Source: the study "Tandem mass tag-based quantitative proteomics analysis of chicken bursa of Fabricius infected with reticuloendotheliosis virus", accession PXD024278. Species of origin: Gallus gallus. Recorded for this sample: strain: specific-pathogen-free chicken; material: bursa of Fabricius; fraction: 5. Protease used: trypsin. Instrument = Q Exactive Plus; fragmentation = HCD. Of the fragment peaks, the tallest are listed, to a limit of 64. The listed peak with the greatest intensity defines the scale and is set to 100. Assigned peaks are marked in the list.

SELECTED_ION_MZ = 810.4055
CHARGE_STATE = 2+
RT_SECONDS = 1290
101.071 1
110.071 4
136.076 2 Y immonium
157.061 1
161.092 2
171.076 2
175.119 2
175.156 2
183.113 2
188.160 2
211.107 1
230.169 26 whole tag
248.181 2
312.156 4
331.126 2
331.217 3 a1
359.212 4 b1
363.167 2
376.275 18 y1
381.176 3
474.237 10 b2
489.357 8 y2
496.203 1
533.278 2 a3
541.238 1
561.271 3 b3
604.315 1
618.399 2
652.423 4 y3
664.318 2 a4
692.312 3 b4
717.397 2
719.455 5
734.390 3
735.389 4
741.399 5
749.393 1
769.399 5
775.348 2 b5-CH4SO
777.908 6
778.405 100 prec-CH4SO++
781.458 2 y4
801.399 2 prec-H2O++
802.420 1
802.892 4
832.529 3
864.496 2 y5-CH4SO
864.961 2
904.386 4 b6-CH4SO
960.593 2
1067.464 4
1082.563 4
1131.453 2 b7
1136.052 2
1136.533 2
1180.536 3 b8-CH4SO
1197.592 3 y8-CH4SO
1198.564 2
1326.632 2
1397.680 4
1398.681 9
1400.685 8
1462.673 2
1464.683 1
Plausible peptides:
1) (tmt)-EDSMM(ox)EYLK(tmt) - 95%
2) (tmt)-EDSM(ox)MEYLK(tmt) - 5%
The peaks do not settle the modification site.
Formula: C64[13C]8H116N12[15N]2O23S2 | Theoretical neutral mass: 1618.7988 Da | Error: -1.5 ppm | Matched intensity: 63% | Bonds covered: 8 of 8 | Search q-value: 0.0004 | Protein: Radixin (RDX, Q9PU45) | Position in protein: 185-193 | Species: Gallus gallus